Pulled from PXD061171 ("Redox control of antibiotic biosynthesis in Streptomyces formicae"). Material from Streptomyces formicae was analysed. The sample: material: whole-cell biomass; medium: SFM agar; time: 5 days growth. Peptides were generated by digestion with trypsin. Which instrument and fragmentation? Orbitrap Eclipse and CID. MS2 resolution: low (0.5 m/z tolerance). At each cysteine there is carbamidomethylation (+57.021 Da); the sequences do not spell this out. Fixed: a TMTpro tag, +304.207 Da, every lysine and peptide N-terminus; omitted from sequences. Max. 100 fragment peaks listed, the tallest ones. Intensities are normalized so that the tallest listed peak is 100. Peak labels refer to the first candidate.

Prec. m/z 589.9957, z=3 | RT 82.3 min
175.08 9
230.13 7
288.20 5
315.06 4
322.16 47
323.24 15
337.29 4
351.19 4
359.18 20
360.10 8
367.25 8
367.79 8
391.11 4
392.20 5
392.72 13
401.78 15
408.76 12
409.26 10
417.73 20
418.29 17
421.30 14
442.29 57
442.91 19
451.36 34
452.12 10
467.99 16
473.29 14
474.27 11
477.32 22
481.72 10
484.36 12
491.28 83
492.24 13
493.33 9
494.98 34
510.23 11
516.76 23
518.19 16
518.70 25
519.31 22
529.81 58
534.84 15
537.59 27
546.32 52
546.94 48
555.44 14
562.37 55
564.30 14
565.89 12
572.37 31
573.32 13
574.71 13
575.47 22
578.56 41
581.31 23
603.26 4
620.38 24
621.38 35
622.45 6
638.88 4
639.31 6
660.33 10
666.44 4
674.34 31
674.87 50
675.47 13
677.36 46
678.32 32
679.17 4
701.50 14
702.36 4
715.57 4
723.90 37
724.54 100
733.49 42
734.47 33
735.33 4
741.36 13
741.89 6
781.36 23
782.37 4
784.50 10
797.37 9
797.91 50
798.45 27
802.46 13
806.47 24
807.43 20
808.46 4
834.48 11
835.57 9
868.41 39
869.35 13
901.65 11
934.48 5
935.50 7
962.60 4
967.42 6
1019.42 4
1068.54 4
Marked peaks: {"y1 +R": 175.08, "y2 +F": 322.16, "y3 +V": 421.30, "y6 +GQA": 677.36, "y7 +E": 806.47, "y8 +Q": 934.48, "y8²⁺": 467.99, "y9²⁺ +T": 518.70, "b4": 733.49, "b5 +T": 834.48, "b6 +Q": 962.60, "b6²⁺": 481.72, "b7²⁺ +E": 546.32, "b9²⁺ +GQ": 638.88, "b10²⁺ +A": 674.34, "b11²⁺ +V": 723.90, "b12²⁺ +F": 797.91, "b8-H2O²⁺ or y10-H2O²⁺": 565.89, "y10²⁺ or b8²⁺": 574.71, "y5 or b3": 620.38}
Peptide matches:
1. FPAITQEGQAVFR (very likely)
Modifications: only the fixed ones; Formula: C75[13C]7H127N19[15N]2O22; Monoisotopic mass: 1766.9640 Da; Mass error: +0.7 ppm; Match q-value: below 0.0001; Stretches of unproven order: F1-I4, G8-Q9